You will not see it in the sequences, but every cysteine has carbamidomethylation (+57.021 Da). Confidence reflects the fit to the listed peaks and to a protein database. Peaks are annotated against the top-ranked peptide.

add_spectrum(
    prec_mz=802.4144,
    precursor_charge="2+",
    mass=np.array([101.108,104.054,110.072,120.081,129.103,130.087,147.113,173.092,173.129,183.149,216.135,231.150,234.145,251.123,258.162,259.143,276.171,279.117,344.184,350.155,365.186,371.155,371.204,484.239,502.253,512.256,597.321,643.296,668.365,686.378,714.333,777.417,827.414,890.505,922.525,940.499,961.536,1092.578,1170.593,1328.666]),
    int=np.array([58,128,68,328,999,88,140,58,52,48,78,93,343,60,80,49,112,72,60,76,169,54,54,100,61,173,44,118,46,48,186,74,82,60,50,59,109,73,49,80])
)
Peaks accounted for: y1 147.113 | y2 234.145 | y3 365.186 | y4 512.256 | y5 643.296 | y6 714.333 | y7 827.414 | y8 940.499 | y10 1170.593 | y12 1328.666 | b2 276.171 | b7 777.417 | b8 890.505 | b9 961.536 | b10 1092.578 | y1-H2O 129.103 | y1-NH3 130.087 | y2-H2O 216.135 | b2-H2O 258.162 | b2-NH3 259.143 | a1 101.108 | internal AT 173.092 | internal MF-CO 251.123 | internal MF 279.117 | internal TEL 344.184 | internal AMF 350.155 | imm. M 104.054 | imm. F 120.081
Best match: KFSATELIAMFMSK, probability 0.99
Modifications: none; Protein: Heat shock protein hsp88 (hsp88, O74225); Protein positions: 110-123; Measured neutral mass: 1602.814 Da; Order not fixed by the main ion series: K1-F2, S3-A4, T5-E6

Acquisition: Sample species: Neurospora crassa. Recorded for this sample: strain: FGSC 2489; genotype: wild type; medium: Vogel's salts, pre-grown on 2% sucrose; treatment: cellobiose; dose: 0.5%; time: 2 minute. Digestion was done with trypsin. Mass spectrometer used: Q Exactive.